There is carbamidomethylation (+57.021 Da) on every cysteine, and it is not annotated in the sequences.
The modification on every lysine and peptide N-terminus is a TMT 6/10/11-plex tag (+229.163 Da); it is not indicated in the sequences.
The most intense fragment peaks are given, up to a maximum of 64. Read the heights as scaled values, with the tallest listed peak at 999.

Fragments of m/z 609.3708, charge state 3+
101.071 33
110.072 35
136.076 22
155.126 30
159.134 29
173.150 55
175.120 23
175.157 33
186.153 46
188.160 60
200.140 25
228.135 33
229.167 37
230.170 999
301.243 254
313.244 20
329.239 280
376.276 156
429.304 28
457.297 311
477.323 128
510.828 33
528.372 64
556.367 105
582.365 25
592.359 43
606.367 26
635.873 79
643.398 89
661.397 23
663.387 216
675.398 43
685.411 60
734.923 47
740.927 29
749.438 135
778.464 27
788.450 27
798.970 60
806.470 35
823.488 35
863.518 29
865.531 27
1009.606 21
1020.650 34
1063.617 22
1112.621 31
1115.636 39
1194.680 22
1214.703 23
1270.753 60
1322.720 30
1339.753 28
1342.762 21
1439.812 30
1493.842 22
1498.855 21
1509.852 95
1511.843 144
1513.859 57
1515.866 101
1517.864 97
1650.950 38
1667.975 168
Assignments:
y1 +K	376.276
y2 +T	477.323
y3 +E	606.367
y4 +G	663.387
y5 +K	1020.650
y5(2+)	510.828
y6(2+) +Y	592.359
y7 +S	1270.753
y7(2+)	635.873
y8(2+) +V	685.411
y9(2+) +Q	749.438
b1 +V	329.239
b2 +Q	457.297
b3 +V	556.367
b4 +S	643.398
b5 +Y	806.470
b6(2+) +K	582.365
b8(2+) +GE	675.398
y9-NH3(2+)	740.927
b5-H2O	788.450
a1	301.243
a2	429.304
a3	528.372
a5	778.464
internal QV-CO	200.140
internal QV	228.135
imm. Q	101.071
imm. Y	136.076
tag ion	230.170
Proposed sequence: VQVSYKGETK
Probability: 99%
Mods: only the fixed ones
Chemical formula: C74[13C]12H143N16[15N]3O23
Mass error: -0.7 ppm
Matched intensity: 68%
Bond coverage: 9 of 9
Organism: Homo sapiens
Precursor neutral mass: 1825.091 Da

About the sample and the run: Taxonomy: Homo sapiens. Kinobeads competition pull-down with PARP inhibitors (olaparib, talazoparib, niraparib) in a lysate mix of human cell lines and placenta, in a 9-point dose-response with TMT quantification. The aim is to find kinase off-targets of each inhibitor. Sample conditions: material: lysate mix of HEK293, K-562, HepG2 cells and placenta; method: kinobeads pull-down, TMT labelled. Digestion of the proteins employed trypsin.